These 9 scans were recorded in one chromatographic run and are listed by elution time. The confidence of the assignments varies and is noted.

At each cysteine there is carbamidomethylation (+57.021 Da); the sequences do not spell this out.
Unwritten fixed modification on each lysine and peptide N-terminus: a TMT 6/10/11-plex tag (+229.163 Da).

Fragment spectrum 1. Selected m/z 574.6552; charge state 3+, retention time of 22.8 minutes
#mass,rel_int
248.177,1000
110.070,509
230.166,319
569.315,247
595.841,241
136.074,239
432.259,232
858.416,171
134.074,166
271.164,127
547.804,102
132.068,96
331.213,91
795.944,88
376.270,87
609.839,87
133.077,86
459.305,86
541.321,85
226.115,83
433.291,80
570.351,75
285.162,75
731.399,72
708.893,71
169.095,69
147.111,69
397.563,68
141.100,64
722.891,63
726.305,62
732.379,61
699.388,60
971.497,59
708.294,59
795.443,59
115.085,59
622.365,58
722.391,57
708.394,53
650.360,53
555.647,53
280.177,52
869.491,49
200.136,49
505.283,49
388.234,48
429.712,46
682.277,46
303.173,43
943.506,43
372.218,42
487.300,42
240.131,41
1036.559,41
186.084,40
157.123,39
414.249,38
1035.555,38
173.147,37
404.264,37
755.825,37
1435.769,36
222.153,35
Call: none found

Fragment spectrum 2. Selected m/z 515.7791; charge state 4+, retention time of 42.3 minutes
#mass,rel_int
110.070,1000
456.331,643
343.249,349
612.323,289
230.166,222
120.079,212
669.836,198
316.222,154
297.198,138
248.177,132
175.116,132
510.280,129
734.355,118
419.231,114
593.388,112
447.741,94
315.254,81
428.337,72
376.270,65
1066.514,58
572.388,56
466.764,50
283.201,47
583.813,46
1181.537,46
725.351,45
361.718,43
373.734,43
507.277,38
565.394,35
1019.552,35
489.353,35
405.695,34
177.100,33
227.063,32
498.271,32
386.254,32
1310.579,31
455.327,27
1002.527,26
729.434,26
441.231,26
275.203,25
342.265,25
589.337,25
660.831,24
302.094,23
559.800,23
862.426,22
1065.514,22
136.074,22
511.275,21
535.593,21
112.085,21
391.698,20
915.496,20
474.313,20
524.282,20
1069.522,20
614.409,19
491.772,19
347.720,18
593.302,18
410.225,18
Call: unassigned

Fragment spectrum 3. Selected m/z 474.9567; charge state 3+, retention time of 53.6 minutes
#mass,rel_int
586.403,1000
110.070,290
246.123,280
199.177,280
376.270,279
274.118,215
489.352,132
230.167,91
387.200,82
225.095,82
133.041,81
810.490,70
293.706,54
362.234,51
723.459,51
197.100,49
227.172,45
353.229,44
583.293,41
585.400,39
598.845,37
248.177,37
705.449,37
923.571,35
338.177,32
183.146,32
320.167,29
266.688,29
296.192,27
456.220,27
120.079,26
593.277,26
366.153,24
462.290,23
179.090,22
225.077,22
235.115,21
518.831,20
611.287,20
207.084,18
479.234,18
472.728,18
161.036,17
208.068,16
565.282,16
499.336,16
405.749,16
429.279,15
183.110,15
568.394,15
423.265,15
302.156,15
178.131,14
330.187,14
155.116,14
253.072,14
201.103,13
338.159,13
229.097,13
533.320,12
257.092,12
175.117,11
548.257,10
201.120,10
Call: no confident match

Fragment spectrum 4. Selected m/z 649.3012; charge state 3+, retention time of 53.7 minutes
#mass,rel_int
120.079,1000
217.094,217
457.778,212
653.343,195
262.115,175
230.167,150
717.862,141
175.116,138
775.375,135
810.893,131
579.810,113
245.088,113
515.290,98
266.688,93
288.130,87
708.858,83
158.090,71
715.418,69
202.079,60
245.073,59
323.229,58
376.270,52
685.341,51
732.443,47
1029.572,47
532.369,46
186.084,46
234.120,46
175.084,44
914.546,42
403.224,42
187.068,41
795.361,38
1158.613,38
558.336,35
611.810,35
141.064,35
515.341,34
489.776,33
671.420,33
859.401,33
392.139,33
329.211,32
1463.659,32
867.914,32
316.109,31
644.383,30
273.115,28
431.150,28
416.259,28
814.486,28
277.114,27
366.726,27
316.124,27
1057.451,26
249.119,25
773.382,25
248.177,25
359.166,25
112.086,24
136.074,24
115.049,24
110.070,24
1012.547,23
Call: none found

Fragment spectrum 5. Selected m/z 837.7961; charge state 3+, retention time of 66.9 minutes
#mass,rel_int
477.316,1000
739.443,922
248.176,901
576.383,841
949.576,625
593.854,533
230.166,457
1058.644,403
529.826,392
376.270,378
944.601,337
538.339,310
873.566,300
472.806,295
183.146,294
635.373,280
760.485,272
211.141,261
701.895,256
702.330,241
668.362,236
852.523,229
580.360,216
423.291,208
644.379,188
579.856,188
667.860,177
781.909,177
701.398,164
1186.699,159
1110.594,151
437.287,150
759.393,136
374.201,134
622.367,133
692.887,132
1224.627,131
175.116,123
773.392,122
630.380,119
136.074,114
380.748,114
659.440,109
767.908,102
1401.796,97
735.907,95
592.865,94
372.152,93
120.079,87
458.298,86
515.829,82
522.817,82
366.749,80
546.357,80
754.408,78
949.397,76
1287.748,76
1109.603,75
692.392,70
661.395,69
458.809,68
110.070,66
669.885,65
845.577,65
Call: not identified

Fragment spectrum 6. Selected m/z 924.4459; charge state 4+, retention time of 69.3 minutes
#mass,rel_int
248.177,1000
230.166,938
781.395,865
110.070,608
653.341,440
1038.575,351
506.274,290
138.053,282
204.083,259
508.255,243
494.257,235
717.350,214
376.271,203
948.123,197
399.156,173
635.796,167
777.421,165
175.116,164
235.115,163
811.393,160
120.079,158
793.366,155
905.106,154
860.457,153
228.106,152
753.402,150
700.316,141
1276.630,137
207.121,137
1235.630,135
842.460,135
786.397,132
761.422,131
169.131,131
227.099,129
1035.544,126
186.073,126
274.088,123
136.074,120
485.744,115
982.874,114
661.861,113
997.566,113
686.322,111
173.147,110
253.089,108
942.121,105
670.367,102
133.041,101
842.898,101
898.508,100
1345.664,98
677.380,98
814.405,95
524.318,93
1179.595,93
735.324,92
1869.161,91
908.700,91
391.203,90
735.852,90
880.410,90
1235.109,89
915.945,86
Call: unassigned

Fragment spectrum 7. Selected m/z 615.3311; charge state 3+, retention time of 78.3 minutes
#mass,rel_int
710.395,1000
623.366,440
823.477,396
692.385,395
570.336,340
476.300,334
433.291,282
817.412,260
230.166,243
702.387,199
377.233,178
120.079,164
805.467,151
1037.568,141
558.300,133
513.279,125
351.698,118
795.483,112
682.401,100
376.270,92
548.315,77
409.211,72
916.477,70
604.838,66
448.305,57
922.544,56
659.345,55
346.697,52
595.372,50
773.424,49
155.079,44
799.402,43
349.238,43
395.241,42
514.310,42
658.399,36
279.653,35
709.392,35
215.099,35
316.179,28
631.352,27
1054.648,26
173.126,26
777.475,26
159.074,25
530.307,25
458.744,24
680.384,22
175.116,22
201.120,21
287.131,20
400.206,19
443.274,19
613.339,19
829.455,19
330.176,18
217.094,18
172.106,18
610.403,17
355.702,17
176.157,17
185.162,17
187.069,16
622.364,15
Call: unassigned

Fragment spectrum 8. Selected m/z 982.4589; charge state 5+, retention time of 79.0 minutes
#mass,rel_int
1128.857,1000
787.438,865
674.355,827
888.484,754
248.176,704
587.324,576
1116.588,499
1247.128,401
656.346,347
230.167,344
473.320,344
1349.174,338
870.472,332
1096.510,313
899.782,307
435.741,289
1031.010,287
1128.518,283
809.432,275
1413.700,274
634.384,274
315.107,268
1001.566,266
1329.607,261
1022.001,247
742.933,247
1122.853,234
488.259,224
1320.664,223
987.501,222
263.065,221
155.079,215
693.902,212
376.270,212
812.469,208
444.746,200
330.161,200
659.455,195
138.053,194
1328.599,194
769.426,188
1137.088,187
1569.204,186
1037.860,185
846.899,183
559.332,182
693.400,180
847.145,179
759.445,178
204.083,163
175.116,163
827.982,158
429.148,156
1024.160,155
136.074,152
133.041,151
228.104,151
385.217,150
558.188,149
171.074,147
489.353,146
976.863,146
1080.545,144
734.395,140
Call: unknown

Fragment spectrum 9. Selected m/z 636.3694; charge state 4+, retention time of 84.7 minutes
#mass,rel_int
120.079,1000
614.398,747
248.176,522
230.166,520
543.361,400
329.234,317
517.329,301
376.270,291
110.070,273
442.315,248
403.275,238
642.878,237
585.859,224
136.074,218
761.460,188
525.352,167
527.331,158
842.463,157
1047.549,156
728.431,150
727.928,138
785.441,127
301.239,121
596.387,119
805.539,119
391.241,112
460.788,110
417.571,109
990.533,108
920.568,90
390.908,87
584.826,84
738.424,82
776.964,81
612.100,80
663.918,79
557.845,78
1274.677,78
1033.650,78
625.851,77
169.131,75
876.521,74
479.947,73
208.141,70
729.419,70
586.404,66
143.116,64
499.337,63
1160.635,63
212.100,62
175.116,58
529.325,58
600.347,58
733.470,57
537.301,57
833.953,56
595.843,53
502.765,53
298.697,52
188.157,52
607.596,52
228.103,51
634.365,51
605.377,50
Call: unidentified

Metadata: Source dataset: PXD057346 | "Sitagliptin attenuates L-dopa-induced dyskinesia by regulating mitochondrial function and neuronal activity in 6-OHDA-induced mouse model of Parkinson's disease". The origin of the sample is Mus musculus. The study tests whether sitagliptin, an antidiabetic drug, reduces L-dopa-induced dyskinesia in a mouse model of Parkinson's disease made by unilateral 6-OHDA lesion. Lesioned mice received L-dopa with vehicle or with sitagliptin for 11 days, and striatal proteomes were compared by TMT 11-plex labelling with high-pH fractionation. Sample details: run type: fraction series; material: striatum; mixed conditions: vehicle + L-dopa and sitagliptin + L-dopa; fraction: fraction 01. Digestion of the proteins employed trypsin. Instrument: Orbitrap Exploris 240; fragmentation: HCD.